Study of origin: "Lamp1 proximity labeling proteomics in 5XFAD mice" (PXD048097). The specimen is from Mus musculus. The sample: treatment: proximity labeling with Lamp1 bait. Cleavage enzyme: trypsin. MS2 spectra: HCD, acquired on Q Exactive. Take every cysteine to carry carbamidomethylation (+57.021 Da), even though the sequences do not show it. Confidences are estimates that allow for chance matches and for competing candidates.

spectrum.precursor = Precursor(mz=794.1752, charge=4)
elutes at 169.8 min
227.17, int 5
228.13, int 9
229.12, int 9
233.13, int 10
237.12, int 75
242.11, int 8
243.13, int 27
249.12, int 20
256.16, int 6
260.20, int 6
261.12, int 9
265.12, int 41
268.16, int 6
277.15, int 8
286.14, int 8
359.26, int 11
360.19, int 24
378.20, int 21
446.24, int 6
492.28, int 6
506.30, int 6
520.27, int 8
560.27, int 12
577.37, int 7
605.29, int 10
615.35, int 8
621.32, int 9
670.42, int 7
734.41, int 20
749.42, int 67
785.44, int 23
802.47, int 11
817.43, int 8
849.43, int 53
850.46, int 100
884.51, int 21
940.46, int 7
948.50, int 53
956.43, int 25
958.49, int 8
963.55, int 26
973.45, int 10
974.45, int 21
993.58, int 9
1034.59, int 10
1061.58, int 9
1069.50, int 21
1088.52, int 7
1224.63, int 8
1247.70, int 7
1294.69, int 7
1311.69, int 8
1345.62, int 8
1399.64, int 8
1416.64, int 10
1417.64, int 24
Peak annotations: 237.12: a2; 256.16: internal-LAA; 260.20: y2; 265.12: b2; 359.26: y3; 360.19: b3-H2O; 378.20: b3; 446.24: internal-GKPY; 492.28: a5; 506.30: y4; 520.27: b5; 615.35: b6-H2O; 621.32: y5; 734.41: y6; 785.44: y7-CH4SO; 849.43: y7; 884.51: y8-CH4SO; 948.50: y8; 1061.58: y9; 1311.69: y11
Rank 1: TYLAALETLDNGKPYVISYLVDLDM[Oxidation]VLK (90%)
Modifications: oxidation on M25
Precursor error: +3.1 ppm
Explained intensity: 43%
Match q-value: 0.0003
Source protein: Aldehyde dehydrogenase, mitochondrial (Aldh2, P47738)
Location: 119-146
Protein's organism: Mus musculus
Neutral mass: 3172.672 Da
Order not fixed by the main ion series: T1-Y2, L6-I17, S18-Y19, L27-K28